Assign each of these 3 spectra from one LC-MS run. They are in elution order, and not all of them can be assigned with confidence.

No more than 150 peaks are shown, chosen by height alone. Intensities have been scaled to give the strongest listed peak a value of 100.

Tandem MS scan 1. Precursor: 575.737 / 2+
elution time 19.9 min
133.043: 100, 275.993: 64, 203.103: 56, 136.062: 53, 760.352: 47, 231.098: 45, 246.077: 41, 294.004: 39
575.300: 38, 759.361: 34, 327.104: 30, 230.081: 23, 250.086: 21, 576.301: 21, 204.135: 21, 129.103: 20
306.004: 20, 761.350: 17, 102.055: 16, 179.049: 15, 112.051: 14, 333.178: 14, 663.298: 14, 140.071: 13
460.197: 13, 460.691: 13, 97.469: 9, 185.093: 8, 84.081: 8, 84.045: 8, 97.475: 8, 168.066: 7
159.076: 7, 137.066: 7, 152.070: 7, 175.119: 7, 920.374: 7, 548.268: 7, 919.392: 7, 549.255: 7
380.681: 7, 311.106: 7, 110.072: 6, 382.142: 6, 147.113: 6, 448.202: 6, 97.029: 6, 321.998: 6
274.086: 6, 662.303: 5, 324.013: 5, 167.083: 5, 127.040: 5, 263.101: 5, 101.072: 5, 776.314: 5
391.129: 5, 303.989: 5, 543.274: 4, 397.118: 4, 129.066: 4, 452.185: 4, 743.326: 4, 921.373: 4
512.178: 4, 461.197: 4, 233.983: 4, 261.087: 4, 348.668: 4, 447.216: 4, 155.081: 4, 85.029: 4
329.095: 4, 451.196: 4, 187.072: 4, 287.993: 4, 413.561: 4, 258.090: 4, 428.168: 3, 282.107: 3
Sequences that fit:
1) TEC(cam)PNTN(deam)EGK | high, 85%
2) TEC(cam)PN(deam)TNEGK | very low, 10%
The doubt is over which residue is modified.
Chemical formula: C44H71N13O21S
Share of listed intensity explained: 39%
Cleavages seen: 8 of 9
Precursor neutral mass: 1149.459 Da
Labelled peaks under the best match: 147.113 -> y1; 204.135 -> y2; 333.178 -> y3; 448.202 -> y4; 549.255 -> y5; 663.298 -> y6; 760.352 -> y7; 380.681 -> y7++; 920.374 -> y8; 460.691 -> y8++; 231.098 -> b2; 391.129 -> b3; 129.103 -> y1-H2O; 743.326 -> y7-NH3; 452.185 -> y8-NH3++; 203.103 -> a2; 84.045 -> E-H2O immonium; 84.081 -> K-NH3 immonium; 102.055 -> E immonium; 133.043 -> C(cam) immonium; 461.197 -> y8++ isotope; 761.350 -> y7 isotope; 921.373 -> y8 isotope

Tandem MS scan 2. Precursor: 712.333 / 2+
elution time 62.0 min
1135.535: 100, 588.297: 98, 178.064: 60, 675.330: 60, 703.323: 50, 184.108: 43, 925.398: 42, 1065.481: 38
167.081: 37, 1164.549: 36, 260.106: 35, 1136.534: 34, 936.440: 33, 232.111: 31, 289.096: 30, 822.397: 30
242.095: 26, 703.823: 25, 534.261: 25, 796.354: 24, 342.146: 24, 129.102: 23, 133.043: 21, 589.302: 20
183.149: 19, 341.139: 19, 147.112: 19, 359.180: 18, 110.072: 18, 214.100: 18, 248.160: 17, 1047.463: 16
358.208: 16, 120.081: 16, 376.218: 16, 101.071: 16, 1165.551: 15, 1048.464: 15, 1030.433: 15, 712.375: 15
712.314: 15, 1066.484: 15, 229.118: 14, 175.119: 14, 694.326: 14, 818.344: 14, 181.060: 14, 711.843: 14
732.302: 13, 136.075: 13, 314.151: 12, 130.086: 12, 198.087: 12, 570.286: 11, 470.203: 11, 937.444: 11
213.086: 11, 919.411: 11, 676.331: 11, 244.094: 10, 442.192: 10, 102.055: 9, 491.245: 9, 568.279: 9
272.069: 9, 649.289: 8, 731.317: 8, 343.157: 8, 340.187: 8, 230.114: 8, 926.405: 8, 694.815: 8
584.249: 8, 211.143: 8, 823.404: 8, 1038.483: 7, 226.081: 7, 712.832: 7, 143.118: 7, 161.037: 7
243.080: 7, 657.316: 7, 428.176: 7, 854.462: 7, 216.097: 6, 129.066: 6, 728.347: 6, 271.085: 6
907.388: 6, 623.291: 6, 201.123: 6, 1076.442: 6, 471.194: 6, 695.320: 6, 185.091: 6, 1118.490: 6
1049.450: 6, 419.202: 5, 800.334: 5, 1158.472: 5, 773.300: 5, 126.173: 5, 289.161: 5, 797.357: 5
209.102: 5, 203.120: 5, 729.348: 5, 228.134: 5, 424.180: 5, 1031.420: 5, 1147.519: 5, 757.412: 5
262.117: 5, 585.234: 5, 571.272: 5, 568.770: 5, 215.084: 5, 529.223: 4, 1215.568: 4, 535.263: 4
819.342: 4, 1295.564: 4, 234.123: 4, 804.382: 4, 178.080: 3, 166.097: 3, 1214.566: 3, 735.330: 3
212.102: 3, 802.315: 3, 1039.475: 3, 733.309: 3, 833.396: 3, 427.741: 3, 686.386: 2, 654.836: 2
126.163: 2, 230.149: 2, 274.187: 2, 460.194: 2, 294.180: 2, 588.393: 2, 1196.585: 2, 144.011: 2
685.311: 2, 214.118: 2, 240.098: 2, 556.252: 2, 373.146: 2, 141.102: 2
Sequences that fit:
1) QMVENFSPN(deam)QTK | very high, 99%
Chemical formula: C60H94N16O22S
Share of listed intensity explained: 54%
Cleavages seen: 10 of 11
Precursor neutral mass: 1422.651 Da
Labelled peaks: 147.112 -> y1; 248.160 -> y2; 376.218 -> y3; 491.245 -> y4; 588.297 -> y5; 675.330 -> y6; 822.397 -> y7; 936.440 -> y8; 1065.481 -> y9; 1164.549 -> y10; 260.106 -> b2; 129.102 -> y1-H2O; 130.086 -> y1-NH3; 230.149 -> y2-H2O; 358.208 -> y3-H2O; 570.286 -> y5-H2O; 571.272 -> y5-NH3; 657.316 -> y6-H2O; 804.382 -> y7-H2O; 919.411 -> y8-NH3; 1047.463 -> y9-H2O; 1147.519 -> y10-NH3; 242.095 -> b2-H2O; 243.080 -> b2-NH3; 342.146 -> b3-NH3; 470.203 -> b4-H2O; 471.194 -> b4-NH3; 584.249 -> b5-H2O; 585.234 -> b5-NH3; 731.317 -> b6-H2O; 732.302 -> b6-NH3; 818.344 -> b7-H2O; 1030.433 -> b9-H2O; 1031.420 -> b9-NH3; 101.071 -> a1; 232.111 -> a2; 703.323 -> parent-H2O++; 167.081 -> int(SP-H2O); 185.091 -> int(SP); 201.123 -> int(VE-CO); 212.102 -> int(QT-H2O); 213.086 -> int(PN(deam)); 216.097 -> int(EN-CO); 226.081 -> int(EN-H2O); 229.118 -> int(VE); 230.114 -> int(QT); 234.123 -> int(NF-CO); 244.094 -> int(EN); 262.117 -> int(NF); 343.157 -> int(VEN); 428.176 -> int(SPN(deam)Q); 442.192 -> int(PN(deam)QT); 102.055 -> E immonium; 120.081 -> F immonium; 589.302 -> y5 isotope; 676.331 -> y6 isotope; 703.823 -> parent-H2O++ isotope; 733.309 -> b6-NH3 isotope; 819.342 -> b7-H2O isotope; 823.404 -> y7 isotope; 937.444 -> y8 isotope; 1048.464 -> y9-H2O isotope; 1066.484 -> y9 isotope; 1165.551 -> y10 isotope

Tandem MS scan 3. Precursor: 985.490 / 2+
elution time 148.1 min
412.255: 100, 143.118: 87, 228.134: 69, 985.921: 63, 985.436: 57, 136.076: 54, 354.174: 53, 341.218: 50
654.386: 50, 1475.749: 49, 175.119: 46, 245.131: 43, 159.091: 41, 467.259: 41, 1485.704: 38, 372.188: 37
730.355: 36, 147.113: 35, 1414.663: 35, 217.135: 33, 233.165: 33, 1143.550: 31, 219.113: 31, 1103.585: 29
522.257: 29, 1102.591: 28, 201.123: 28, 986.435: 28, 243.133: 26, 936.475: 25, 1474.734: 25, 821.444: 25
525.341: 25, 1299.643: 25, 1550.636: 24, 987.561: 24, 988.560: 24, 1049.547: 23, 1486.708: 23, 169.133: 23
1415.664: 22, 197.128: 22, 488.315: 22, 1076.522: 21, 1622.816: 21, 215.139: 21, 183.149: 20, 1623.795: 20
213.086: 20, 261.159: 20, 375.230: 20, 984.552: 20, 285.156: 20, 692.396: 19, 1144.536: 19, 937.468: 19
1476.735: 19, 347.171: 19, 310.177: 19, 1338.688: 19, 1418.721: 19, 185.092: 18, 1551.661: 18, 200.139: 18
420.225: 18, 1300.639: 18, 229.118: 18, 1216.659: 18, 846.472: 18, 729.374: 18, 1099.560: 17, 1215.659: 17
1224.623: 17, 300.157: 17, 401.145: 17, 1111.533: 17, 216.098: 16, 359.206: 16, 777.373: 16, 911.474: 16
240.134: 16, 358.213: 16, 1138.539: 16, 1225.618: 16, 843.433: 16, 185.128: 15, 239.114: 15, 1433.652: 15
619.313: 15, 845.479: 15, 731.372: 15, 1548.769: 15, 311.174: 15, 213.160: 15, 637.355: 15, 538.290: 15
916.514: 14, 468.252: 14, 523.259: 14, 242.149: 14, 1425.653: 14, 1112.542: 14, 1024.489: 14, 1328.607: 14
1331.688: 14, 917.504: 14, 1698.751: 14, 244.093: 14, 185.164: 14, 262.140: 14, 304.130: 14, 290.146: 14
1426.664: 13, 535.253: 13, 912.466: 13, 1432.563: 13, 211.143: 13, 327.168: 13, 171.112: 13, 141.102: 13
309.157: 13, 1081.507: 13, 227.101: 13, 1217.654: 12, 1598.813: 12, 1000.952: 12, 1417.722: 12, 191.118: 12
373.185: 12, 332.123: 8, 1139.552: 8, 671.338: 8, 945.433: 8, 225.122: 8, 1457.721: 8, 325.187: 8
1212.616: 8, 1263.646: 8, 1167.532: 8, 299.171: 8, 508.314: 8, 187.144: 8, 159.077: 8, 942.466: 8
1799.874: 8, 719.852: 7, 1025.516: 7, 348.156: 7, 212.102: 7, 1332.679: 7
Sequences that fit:
1) (cam)-LGGSLADSYLDEGFLLDK | moderate, 75%
2) none of these | very low, 25%
Precursor neutral mass: 1968.965 Da
Labelled peaks: 147.113 -> y1; 262.140 -> y2; 375.230 -> y3; 488.315 -> y4; 692.396 -> y6; 821.444 -> y7; 936.475 -> y8; 1049.547 -> y9; 1212.616 -> y10; 1299.643 -> y11; 1414.663 -> y12; 1485.704 -> y13; 1598.813 -> y14; 843.433 -> y15++; 1799.874 -> y17; 171.112 -> b1; 228.134 -> b2; 285.156 -> b3; 372.188 -> b4; 671.338 -> b7; 354.174 -> b4-H2O; 467.259 -> b5-H2O; 538.290 -> b6-H2O; 143.118 -> a1; 200.139 -> a2; 300.157 -> int(LAD); 136.076 -> Y immonium; 1300.639 -> y11 isotope; 1415.664 -> y12 isotope; 1486.708 -> y13 isotope

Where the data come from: The sample under study is from Mus musculus. Conditions of this sample: genotype: wild type. Digestion protease: trypsin. MS2 spectra: HCD, acquired on Q Exactive Plus.